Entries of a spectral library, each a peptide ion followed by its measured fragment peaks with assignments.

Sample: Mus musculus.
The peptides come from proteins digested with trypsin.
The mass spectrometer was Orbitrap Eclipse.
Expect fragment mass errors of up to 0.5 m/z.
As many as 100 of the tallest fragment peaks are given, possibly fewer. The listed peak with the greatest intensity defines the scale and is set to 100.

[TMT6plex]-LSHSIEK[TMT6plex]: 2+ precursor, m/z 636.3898
> [207.15, 1%]
> [221.19, 1%]
> [225.13, 16%]
> [226.93, 1%]
> [229.27, 3%]
> [230.20, 100%]
> [230.97, 2%]
> [232.07, 1%]
> [234.11, 1%]
> [238.36, 1%]
> [247.29, 1%]
> [248.31, 11%]
> [249.16, 2%]
> [294.19, 3%]
> [302.24, 2%]
> [312.12, 4%]
> [313.13, 3%]
> [315.25, 24%] <a1>
> [343.22, 37%] <b1>
> [344.31, 3%]
> [376.43, 38%] <y1>
> [379.15, 3%]
> [402.35, 9%] <a2>
> [407.16, 4%]
> [412.34, 4%] <b2-H2O>
> [430.27, 31%] <b2>
> [431.44, 2%] <b2+i>
> [440.59, 3%]
> [456.43, 3%]
> [465.30, 3%] <y6(2+)>
> [487.38, 3%] <y2-H2O>
> [496.95, 3%]
> [500.18, 3%]
> [505.32, 22%] <y2>
> [506.40, 3%] <y2+i>
> [539.31, 12%] <a3>
> [549.24, 5%] <b3-H2O>
> [550.37, 4%]
> [551.36, 4%]
> [559.58, 4%]
> [567.40, 16%] <b3>
> [593.67, 11%]
> [618.45, 22%] <y3>
> [626.41, 4%] <a4>
> [627.38, 21%] <parent-H2O(2+)>
> [654.40, 21%] <b4>
> [683.93, 2%]
> [687.42, 5%] <y4-H2O>
> [705.56, 36%] <y4>
> [739.39, 6%]
> [749.54, 4%] <b5-H2O>
> [767.43, 7%] <b5>
> [768.38, 3%] <b5+i>
> [770.45, 2%]
> [772.31, 3%]
> [773.40, 2%]
> [774.42, 3%]
> [824.49, 2%] <y5-H2O>
> [842.43, 16%] <y5>
> [843.13, 2%]
> [856.35, 2%]
> [868.33, 4%]
> [875.96, 4%]
> [876.87, 6%]
> [896.50, 12%] <b6>
> [911.43, 3%] <y6-H2O>
> [914.48, 8%]
> [929.51, 34%] <y6>
> [930.44, 4%] <y6+i>
> [939.39, 2%]
> [957.50, 2%]
> [963.47, 3%]
> [1024.53, 1%]
> [1042.64, 16%]
> [1044.54, 2%]
> [1096.66, 5%]
> [1098.51, 4%]
> [1099.59, 9%]
> [1113.68, 18%]
> [1114.64, 41%]
> [1115.62, 26%]
> [1116.64, 40%]
> [1117.65, 41%]
Conf.: confident, 99%

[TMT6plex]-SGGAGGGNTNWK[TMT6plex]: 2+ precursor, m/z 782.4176
> [201.21, 2%]
> [202.13, 3%]
> [203.89, 4%]
> [219.07, 3%]
> [220.14, 1%]
> [221.17, 4%]
> [229.04, 4%]
> [230.14, 100%]
> [231.10, 7%]
> [231.93, 1%]
> [239.04, 1%]
> [241.09, 3%]
> [247.20, 3%]
> [248.21, 12%]
> [256.16, 4%]
> [280.05, 5%]
> [289.21, 10%] <a1>
> [312.11, 3%]
> [317.24, 17%] <b1>
> [331.22, 3%]
> [345.12, 3%]
> [346.15, 4%] <a2>
> [369.17, 4%]
> [374.22, 8%] <b2>
> [376.26, 39%] <y1>
> [386.09, 8%]
> [387.18, 5%]
> [403.20, 5%] <a3>
> [431.30, 11%] <b3>
> [438.60, 3%]
> [440.56, 3%]
> [444.97, 3%]
> [453.84, 3%]
> [474.31, 12%] <a4>
> [486.91, 3%]
> [502.28, 17%] <b4>
> [526.16, 3%]
> [531.36, 3%] <a5>
> [545.18, 3%]
> [559.28, 7%] <b5>
> [562.42, 24%] <y2>
> [563.47, 4%] <y2+i>
> [588.14, 5%]
> [616.35, 6%] <b6>
> [623.74, 4%]
> [650.51, 3%]
> [657.63, 4%]
> [659.33, 5%] <y3-NH3>
> [673.23, 10%] <b7>
> [676.25, 15%] <y3>
> [690.23, 3%]
> [718.10, 5%]
> [759.41, 6%]
> [760.43, 6%] <y4-NH3>
> [773.63, 28%] <parent-H2O(2+)>
> [774.92, 5%]
> [777.43, 8%] <y4>
> [787.45, 16%] <b8>
> [843.42, 2%]
> [844.44, 9%]
> [845.57, 3%]
> [847.49, 2%]
> [860.52, 8%]
> [888.19, 9%]
> [905.50, 3%]
> [907.34, 2%]
> [940.28, 2%]
> [948.41, 6%] <y6>
> [974.34, 4%]
> [985.49, 4%] <b10-NH3>
> [988.41, 3%]
> [1002.45, 19%] <b10>
> [1003.35, 7%] <b10+i>
> [1004.74, 2%]
> [1005.47, 4%] <y7>
> [1061.39, 2%]
> [1062.52, 12%] <y8>
> [1063.56, 3%] <y8+i>
> [1072.62, 2%]
> [1090.54, 2%]
> [1133.61, 6%] <y9>
> [1142.64, 2%]
> [1160.64, 9%] <a11>
> [1174.35, 2%]
> [1186.55, 2%]
> [1188.55, 6%] <b11>
> [1190.67, 4%] <y10>
> [1205.41, 2%]
> [1206.54, 7%]
> [1247.58, 9%] <y11>
> [1249.70, 1%]
> [1317.48, 3%]
> [1330.63, 2%]
> [1334.65, 12%]
> [1388.69, 7%]
> [1389.63, 9%]
> [1390.66, 9%]
> [1392.74, 6%]
Conf.: confident, 99%

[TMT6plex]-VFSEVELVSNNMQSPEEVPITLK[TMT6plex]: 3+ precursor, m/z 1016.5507
> [202.06, 16%]
> [207.20, 3%]
> [208.35, 5%]
> [210.98, 12%]
> [211.78, 5%]
> [224.93, 5%]
> [227.20, 24%]
> [228.08, 2%]
> [229.32, 12%]
> [230.16, 25%]
> [231.11, 13%]
> [239.24, 4%]
> [243.30, 3%]
> [270.92, 11%]
> [294.17, 8%]
> [296.28, 9%]
> [301.15, 11%] <a1>
> [316.20, 16%]
> [326.99, 13%]
> [329.27, 24%] <b1>
> [355.99, 25%]
> [357.02, 14%]
> [376.27, 47%] <y1>
> [391.77, 9%]
> [396.28, 18%]
> [409.32, 12%]
> [427.00, 14%]
> [435.24, 9%]
> [448.20, 11%]
> [476.32, 24%] <b2>
> [488.43, 9%]
> [489.47, 33%] <y2>
> [494.03, 8%]
> [509.53, 8%]
> [517.39, 22%]
> [546.27, 7%]
> [553.34, 18%]
> [565.90, 8%]
> [590.35, 23%] <y3>
> [591.30, 16%]
> [599.51, 7%]
> [603.55, 5%]
> [631.05, 7%]
> [659.16, 8%]
> [664.25, 25%]
> [665.54, 24%]
> [667.86, 10%]
> [687.49, 10%]
> [692.27, 54%] <b4>
> [693.26, 22%] <b4+i>
> [735.29, 7%] <y11(2+)>
> [756.33, 9%]
> [791.53, 45%] <b5>
> [798.43, 11%]
> [800.53, 100%] <y5>
> [801.41, 47%] <y5+i>
> [802.11, 12%]
> [802.83, 24%]
> [826.40, 9%]
> [850.13, 6%]
> [870.35, 8%]
> [892.42, 9%]
> [900.91, 13%]
> [902.43, 17%] <b6-H2O>
> [903.80, 8%]
> [920.48, 98%] <b6>
> [921.44, 43%] <b6+i>
> [922.21, 7%]
> [938.61, 8%]
> [988.55, 9%]
> [1005.56, 4%] <a7>
> [1010.56, 5%]
> [1033.58, 59%] <b7>
> [1034.60, 30%] <b7+i>
> [1035.43, 7%]
> [1071.52, 3%]
> [1090.22, 6%]
> [1132.55, 35%] <b8>
> [1133.58, 26%] <b8+i>
> [1134.95, 16%]
> [1139.55, 2%]
> [1189.62, 3%]
> [1194.53, 5%]
> [1212.00, 6%]
> [1219.68, 12%] <b9>
> [1254.61, 10%] <y9>
> [1255.54, 7%] <y9+i>
> [1257.76, 5%]
> [1262.13, 16%]
> [1334.86, 6%]
> [1335.53, 6%]
> [1341.82, 19%] <y10>
> [1343.94, 6%]
> [1363.66, 12%]
Conf.: confident, 99%

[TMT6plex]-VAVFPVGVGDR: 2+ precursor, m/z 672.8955
> [201.15, 1%]
> [204.08, 3%]
> [209.23, 1%]
> [212.16, 9%]
> [213.13, 2%]
> [214.11, 3%]
> [215.15, 2%]
> [216.12, 1%]
> [217.16, 3%]
> [219.25, 2%]
> [224.15, 1%]
> [226.14, 1%]
> [228.17, 1%]
> [229.16, 4%]
> [230.22, 100%]
> [231.04, 4%]
> [232.19, 4%]
> [238.34, 1%]
> [240.08, 1%]
> [241.18, 2%]
> [243.10, 3%]
> [245.10, 4%]
> [246.10, 2%]
> [247.15, 2%]
> [248.15, 8%]
> [249.26, 2%]
> [254.13, 13%]
> [273.07, 6%] <y2-NH3>
> [301.27, 45%] <a1>
> [325.24, 6%]
> [328.50, 9%]
> [329.28, 48%] <b1>
> [330.07, 16%]
> [344.08, 9%]
> [353.28, 9%]
> [372.25, 15%] <a2>
> [376.25, 7%]
> [400.24, 59%] <b2>
> [411.18, 6%]
> [429.19, 6%] <y4-NH3>
> [446.25, 5%] <y4>
> [471.34, 12%] <a3>
> [482.21, 6%]
> [486.32, 14%] <y5-NH3>
> [499.36, 62%] <b3>
> [500.33, 7%] <b3+i>
> [503.22, 11%] <y5>
> [525.31, 8%]
> [549.26, 8%]
> [550.54, 5%]
> [572.28, 7%]
> [585.34, 11%] <y6-NH3>
> [596.31, 5%]
> [602.42, 5%] <y6>
> [618.45, 13%] <a4>
> [646.47, 70%] <b4>
> [664.26, 7%]
> [682.32, 11%] <y7-NH3>
> [686.34, 10%]
> [687.39, 5%]
> [699.44, 42%] <y7>
> [743.46, 5%] <b5>
> [746.55, 3%]
> [747.46, 3%]
> [753.32, 4%]
> [762.16, 3%]
> [799.32, 4%]
> [800.49, 3%]
> [814.51, 3%]
> [829.33, 5%]
> [842.60, 11%] <b6>
> [846.45, 35%] <y8>
> [847.33, 7%] <y8+i>
> [859.32, 5%]
> [886.30, 3%]
> [899.57, 23%] <b7>
> [914.46, 2%]
> [945.58, 27%] <y9>
> [946.75, 2%] <y9+i>
> [955.51, 4%]
> [959.61, 2%]
> [973.58, 2%]
> [998.64, 5%]
> [1010.51, 2%]
> [1011.43, 2%]
> [1015.95, 2%]
> [1016.63, 88%] <y10>
> [1019.42, 3%]
> [1040.44, 2%]
> [1098.63, 2%]
> [1115.65, 27%]
> [1116.58, 2%]
> [1169.64, 6%]
> [1170.66, 13%] <b10>
> [1186.66, 34%]
> [1187.61, 85%]
> [1188.59, 43%]
> [1189.67, 31%]
> [1190.63, 37%]
> [1191.66, 6%]
Conf.: confident, 99%

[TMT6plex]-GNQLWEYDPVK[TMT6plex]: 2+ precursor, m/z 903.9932
> [209.45, 2%]
> [213.06, 3%]
> [214.22, 2%]
> [215.09, 1%]
> [218.18, 2%]
> [219.07, 2%]
> [221.09, 1%]
> [222.10, 1%]
> [226.03, 4%]
> [227.98, 1%]
> [229.22, 3%]
> [230.17, 69%]
> [231.01, 2%]
> [238.11, 1%]
> [243.13, 4%]
> [244.10, 4%]
> [248.03, 5%]
> [249.22, 2%]
> [259.12, 4%] <a1>
> [273.04, 4%]
> [287.18, 13%] <b1>
> [299.01, 4%]
> [300.11, 4%]
> [304.13, 3%]
> [316.07, 3%]
> [330.18, 4%]
> [373.18, 9%] <a2>
> [376.24, 55%] <y1>
> [377.18, 4%] <y1+i>
> [400.16, 7%]
> [401.24, 32%] <b2>
> [402.08, 8%] <b2+i>
> [415.15, 6%]
> [418.29, 13%]
> [429.29, 3%]
> [475.32, 6%] <y2>
> [484.06, 2%]
> [485.36, 5%]
> [501.32, 27%] <a3>
> [502.24, 6%]
> [529.32, 50%] <b3>
> [530.28, 5%] <b3+i>
> [543.59, 3%]
> [554.41, 3%] <y3-H2O>
> [571.68, 8%]
> [572.47, 100%] <y3>
> [573.41, 9%] <y3+i>
> [614.42, 24%] <a4>
> [615.37, 3%]
> [642.35, 44%] <b4>
> [643.71, 4%]
> [687.40, 5%] <y4>
> [693.47, 2%]
> [733.42, 1%]
> [738.34, 1%]
> [755.34, 3%]
> [783.21, 3%]
> [784.19, 3%]
> [800.41, 15%] <a5>
> [827.39, 3%]
> [828.36, 23%] <b5>
> [829.82, 2%]
> [850.46, 2%]
> [859.09, 2%]
> [895.53, 4%]
> [912.43, 2%]
> [929.57, 6%] <a6>
> [930.83, 3%]
> [957.52, 24%] <b6>
> [959.16, 3%]
> [961.35, 2%]
> [979.57, 1%]
> [991.26, 1%]
> [998.22, 1%]
> [1016.48, 1%]
> [1035.34, 1%]
> [1057.70, 1%]
> [1079.41, 1%]
> [1080.28, 1%]
> [1085.42, 1%]
> [1088.86, 1%]
> [1092.52, 3%] <a7>
> [1120.49, 7%] <b7>
> [1137.59, 2%]
> [1163.54, 2%]
> [1165.72, 5%] <y7>
> [1199.22, 1%]
> [1217.89, 2%]
> [1218.60, 4%] <b8-NH3>
> [1235.54, 29%] <b8>
> [1236.39, 6%] <b8+i>
> [1237.73, 2%]
> [1249.34, 1%]
> [1279.36, 1%]
> [1283.14, 1%]
> [1288.84, 1%]
> [1331.42, 1%]
> [1332.64, 1%]
> [1390.54, 1%]
> [1394.36, 1%]
Conf.: confident, 99%